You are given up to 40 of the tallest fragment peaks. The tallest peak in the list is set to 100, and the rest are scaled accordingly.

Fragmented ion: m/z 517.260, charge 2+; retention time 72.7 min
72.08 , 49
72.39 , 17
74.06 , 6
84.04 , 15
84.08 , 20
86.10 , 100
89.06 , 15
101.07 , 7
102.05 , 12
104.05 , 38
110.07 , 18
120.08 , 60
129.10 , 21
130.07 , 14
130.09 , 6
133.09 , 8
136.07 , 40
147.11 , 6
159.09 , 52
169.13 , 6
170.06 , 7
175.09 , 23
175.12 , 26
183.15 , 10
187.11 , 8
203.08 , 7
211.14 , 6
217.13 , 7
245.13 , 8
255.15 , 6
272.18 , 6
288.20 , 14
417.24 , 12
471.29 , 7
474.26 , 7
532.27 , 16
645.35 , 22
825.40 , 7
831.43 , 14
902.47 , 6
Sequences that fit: {"MAWLDELR": "99%"}
Formula: C46H72N12O13S | Matched intensity: 49% | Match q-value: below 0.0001 | Measured neutral mass: 1032.505 Da | Order taken from the database: none
What each peak is:
| m/z | ion |
|---|---|
| 175.12 | y1 +R |
| 288.20 | y2 +L |
| 417.24 | y3 +E |
| 532.27 | y4 +D |
| 645.35 | y5 +L |
| 831.43 | y6 +W |
| 902.47 | y7 +A |
| 203.08 | b2 +MA |
| 175.09 | a2 |
| 84.04 | E-H2O immonium |
| 86.10 | L/I immonium |
| 102.05 | E immonium |
| 104.05 | M immonium |
| 159.09 | W immonium |

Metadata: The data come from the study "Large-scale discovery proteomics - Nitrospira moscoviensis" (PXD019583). Sample species: Nitrospira moscoviensis. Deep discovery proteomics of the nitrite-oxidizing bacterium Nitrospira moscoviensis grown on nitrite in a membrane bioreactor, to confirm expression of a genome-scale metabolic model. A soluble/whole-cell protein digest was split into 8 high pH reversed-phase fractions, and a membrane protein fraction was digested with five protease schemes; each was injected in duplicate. The digest was prepared with trypsin. Source instrument: Q Exactive.